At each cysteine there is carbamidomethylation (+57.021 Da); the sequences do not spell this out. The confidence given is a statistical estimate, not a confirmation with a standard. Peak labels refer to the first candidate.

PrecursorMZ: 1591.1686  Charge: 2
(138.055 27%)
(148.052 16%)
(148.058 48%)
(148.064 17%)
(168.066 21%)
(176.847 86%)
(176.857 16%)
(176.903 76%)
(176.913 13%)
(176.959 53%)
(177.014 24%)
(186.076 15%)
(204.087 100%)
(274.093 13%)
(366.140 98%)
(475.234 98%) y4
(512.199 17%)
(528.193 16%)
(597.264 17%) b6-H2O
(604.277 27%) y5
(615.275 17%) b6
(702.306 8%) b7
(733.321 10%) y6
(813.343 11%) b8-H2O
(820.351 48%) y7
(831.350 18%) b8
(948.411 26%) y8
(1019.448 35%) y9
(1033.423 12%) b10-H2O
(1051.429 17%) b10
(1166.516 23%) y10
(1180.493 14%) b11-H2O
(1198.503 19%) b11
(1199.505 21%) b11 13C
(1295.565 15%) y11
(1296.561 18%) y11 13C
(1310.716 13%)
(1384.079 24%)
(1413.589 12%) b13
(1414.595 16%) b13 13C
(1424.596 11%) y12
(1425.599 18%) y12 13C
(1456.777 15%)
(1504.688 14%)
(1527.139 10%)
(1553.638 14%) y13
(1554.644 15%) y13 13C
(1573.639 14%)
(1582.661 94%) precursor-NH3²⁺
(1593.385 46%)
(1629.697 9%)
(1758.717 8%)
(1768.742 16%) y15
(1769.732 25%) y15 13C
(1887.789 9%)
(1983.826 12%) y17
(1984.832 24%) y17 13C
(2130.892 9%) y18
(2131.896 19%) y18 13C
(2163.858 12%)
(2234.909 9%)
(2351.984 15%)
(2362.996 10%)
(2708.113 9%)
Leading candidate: EGTQQASEGYFSQSQEEEFAQSEEPCAK, 0.99
Modifications: only the fixed ones | Precursor error: +3.9 ppm | Explained intensity: 46% | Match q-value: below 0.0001 | Source protein: Drebrin (Dbn1, A0A0R4J1E3) | Location: 600-627 | Species: Mus musculus | Order not shown by the fragments: E1-A6, G9-Y10, S12-Q13, S14-Q15, P25-K28

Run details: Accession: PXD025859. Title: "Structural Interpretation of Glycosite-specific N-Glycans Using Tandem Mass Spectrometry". Proteins reduced (DTT), alkylated (iodoacetamide), trypsin digested twice, desalted on C18/HLB; intact glycopeptides enriched by Oasis MAX and/or ZIC-HILIC in different orders; some treated with exoglycosidases; LC-MS/MS on Orbitrap Fusion Lumos with stepped collision energy. Recorded for this sample: organism: Mus musculus; material: brain; treatment: untreated; extract: MAX glycopeptide enrichment. Proteolytic enzyme: trypsin. The measurements used Orbitrap Fusion Lumos as the mass spectrometer and HCD for fragmentation.